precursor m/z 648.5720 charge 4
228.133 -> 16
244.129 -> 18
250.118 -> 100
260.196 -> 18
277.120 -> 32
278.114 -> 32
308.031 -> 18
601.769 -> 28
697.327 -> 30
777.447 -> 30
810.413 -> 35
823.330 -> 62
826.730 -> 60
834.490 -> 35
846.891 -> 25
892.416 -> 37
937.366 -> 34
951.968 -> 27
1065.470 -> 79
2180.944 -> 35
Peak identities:
260.196 y2 +IK
1065.470 y11
601.769 y12++ +H
846.891 y16++
951.968 y18++ +PI
826.730 y24+++
Top hit: LGSTSDKPIFLVMHGGSGSTDDEIK
Certainty: 90%
Other candidates: none in contention
PTMs: none; Chemical formula: C111H179N29O40S; Mass error: +0.2 ppm; Matched intensity: 32%; From protein: fructose-bisphosphate aldolase (THAPSDRAFT_270288, B8C631); Order not shown by the fragments: G2-K7, P8-I9, F10-M13, G15-E23, I24-K25

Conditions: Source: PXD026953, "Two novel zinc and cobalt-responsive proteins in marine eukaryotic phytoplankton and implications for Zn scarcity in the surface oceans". Digestion: trypsin. Run on Q Exactive.